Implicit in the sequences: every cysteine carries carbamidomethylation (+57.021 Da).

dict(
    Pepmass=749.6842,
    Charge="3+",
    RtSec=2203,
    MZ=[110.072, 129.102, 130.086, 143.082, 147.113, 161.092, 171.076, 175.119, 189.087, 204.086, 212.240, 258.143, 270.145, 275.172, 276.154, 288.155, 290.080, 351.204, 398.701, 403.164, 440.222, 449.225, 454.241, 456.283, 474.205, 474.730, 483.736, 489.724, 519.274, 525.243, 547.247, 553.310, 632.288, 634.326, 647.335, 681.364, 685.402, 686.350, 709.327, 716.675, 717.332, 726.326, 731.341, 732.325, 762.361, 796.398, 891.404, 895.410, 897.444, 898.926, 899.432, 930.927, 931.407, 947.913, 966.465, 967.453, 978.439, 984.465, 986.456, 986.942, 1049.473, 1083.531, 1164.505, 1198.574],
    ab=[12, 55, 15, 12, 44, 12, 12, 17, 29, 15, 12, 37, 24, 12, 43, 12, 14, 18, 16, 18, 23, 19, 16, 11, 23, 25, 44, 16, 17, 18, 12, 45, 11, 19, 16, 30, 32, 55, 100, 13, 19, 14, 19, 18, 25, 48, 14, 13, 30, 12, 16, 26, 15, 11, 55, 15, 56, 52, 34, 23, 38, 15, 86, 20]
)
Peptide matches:
#1 RPEAVQN(deam)TSVDASEDQKDEK (98%)
Mods: deamidation on N7
Elemental formula: C90H147N27O40
Error: +0.4 ppm
Observed mass: 2246.031 Da
Stretches of unproven order: R1-A4, K17-D18
Annotation: y1+ = 147.113, y2+ = 276.154, y4+ = 519.274, y5+ = 647.335, y6+ = 762.361, y7+ = 891.404, y8+ = 978.439, y8++ = 489.724, y9+ = 1049.473, y9++ = 525.243, y10+ = 1164.505, y11++ = 632.288, y13++ = 726.326, b4+ = 454.241, b5+ = 553.310, b6+ = 681.364, b7+ = 796.398, b7++ = 398.701, b8+ = 897.444, b8++ = 449.225, b9+ = 984.465, b10+ = 1083.531, b11+ = 1198.574, b18++ = 986.456, y1-H2O+ = 129.102, y1-NH3+ = 130.086, y2-H2O+ = 258.143, y13-H2O++ = 717.332, b8-H2O++ = 440.222, b9-H2O+ = 966.465, b9-NH3+ = 967.453, b9-H2O++ = 483.736, internal TS-CO = 161.092, internal TS-H2O = 171.076, internal TS = 189.087, internal TSV-H2O = 270.145, internal TSV = 288.155

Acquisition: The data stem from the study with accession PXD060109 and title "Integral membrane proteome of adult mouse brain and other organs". The sample is from Mus musculus. Sample conditions: genotype: wild type; material: forebrain; extract: integral membrane fraction (carbonate-extracted); time: adult. Protein cleavage by trypsin.